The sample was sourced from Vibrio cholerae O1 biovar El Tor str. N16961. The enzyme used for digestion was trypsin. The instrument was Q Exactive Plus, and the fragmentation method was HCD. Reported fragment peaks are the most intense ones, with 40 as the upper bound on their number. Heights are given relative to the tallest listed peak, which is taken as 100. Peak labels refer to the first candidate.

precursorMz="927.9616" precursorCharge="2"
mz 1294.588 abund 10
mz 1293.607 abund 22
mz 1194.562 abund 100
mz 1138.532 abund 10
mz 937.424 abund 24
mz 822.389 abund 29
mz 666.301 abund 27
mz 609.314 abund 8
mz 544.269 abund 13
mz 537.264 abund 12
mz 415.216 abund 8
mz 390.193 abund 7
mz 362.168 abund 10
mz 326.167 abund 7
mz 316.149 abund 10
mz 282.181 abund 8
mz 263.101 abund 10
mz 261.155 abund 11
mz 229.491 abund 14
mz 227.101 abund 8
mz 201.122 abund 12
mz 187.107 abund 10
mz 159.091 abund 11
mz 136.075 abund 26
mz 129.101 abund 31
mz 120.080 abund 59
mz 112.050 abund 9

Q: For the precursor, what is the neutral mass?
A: 1853.909 Da, where the mass equals 2 times (m/z − 1.00728).

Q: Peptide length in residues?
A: Number of residues: 18.

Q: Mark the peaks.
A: y3 (261.155), y4 (390.193), y5 (537.264), y6 (666.301), y8 (822.389), y9 (937.424), y12 (1194.562), y13 (1293.607), b2 (187.107), b4 (415.216), y1-H2O (129.101), b3-H2O (282.181), b5-H2O (544.269), int(SI) (201.122), int(DF) (263.101), int(SID) (316.149), int(DFV) (362.168), Imm-F (120.080)

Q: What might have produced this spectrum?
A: {"VSIDFVGSIDGVEFEGGK": 0.99}